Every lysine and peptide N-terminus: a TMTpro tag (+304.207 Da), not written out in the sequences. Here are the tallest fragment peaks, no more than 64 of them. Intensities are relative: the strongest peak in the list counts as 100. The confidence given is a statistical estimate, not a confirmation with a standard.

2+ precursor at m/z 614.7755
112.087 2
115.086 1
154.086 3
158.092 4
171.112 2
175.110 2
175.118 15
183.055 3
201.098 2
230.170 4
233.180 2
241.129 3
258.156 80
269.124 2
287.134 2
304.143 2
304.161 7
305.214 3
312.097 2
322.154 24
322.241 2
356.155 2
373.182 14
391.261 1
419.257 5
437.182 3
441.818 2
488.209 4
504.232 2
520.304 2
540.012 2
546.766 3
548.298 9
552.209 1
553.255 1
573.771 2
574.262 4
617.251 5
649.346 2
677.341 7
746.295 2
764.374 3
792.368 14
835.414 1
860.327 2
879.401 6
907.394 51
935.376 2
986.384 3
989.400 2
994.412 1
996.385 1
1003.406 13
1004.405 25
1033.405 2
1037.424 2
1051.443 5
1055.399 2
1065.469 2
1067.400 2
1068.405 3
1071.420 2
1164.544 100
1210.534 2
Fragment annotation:
* 258.156 = y2-CH4SO
* 907.394 = b5
* 322.154 = y2
* 175.118 = y1
* 792.368 = b4
* 373.182 = y3-CH4SO
* 548.298 = b2
* 677.341 = b3
* 879.401 = a5
* 419.257 = b1
* 617.251 = y5-CH4SO
* 488.209 = y4-CH4SO
* 158.092 = y1-NH3
* 764.374 = a4
* 437.182 = y3
* 305.214 = tag ion
* 112.087 = imm R-NH3
* 649.346 = a3
* 520.304 = a2
* 746.295 = y6-CH4SO
* 304.143 = y2-H2O
* 391.261 = a1
* 552.209 = y4
Sequence: NEEDDM(+15.99)R (99%)
PTMs: oxidation on M6; Chemical formula: C41[13C]7H78N12[15N]2O21S; Calculated monoisotopic mass: 1227.5362 Da; Precursor mass error: +0.2 ppm; Explained intensity: 53%; Backbone bonds with an ion: 6 of 6; Observed mass: 1227.536 Da; Order not fixed by the main ion series: none

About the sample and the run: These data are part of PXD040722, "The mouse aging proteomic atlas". The sample analysed here came from Mus musculus. Enzymatic digestion was performed using trypsin. What were the spectra measured on? Orbitrap Fusion Lumos.